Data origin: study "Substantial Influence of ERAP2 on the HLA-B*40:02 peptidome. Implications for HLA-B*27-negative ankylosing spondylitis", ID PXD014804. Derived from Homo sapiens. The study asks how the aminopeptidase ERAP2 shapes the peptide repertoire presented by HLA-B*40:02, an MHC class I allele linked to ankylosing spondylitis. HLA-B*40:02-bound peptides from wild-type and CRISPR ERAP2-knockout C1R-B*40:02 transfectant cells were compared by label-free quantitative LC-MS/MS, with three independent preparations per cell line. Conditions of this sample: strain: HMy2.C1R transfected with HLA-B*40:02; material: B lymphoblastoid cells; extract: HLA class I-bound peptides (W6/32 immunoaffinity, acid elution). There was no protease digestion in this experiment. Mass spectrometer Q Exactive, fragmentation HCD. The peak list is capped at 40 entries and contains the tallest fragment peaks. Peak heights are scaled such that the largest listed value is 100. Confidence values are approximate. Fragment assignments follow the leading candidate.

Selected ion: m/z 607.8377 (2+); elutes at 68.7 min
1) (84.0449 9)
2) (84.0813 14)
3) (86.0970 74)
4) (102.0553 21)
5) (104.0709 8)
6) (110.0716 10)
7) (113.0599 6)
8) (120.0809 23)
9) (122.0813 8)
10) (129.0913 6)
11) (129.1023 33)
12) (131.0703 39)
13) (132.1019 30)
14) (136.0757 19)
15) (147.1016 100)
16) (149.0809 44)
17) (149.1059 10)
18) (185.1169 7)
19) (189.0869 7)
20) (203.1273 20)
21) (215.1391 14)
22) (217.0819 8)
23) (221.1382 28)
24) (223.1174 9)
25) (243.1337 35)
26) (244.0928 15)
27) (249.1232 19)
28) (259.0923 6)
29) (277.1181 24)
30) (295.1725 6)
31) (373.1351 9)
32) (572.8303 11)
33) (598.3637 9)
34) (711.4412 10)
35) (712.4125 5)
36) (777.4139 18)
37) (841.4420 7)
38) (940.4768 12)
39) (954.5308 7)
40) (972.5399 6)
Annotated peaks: {"86.10": "imm. L/I", "243.13": "b2", "132.10": "y1", "102.06": "imm. E", "215.14": "a2", "84.08": "imm. K-NH3", "711.44": "b6", "598.36": "b5", "84.04": "imm. E-H2O", "373.14": "internal NEE", "954.53": "b8", "972.54": "y8"}
Assignment: LEKNLINEEL
Certainty: 0.95
Other possibilities: TIRNIINEEI, probability 0.05
The fragments do not clearly separate these candidates.
Modifications: none; Monoisotopic mass: 1213.6554 Da; Mass error: +4.5 ppm; Explained intensity: 32%; From protein: AT-rich interactive domain-containing protein 4A (ARID4A, P29374); Neutral mass: 1213.661 Da; Stretches of unproven order: L1-E2, K3-L5, N7-E8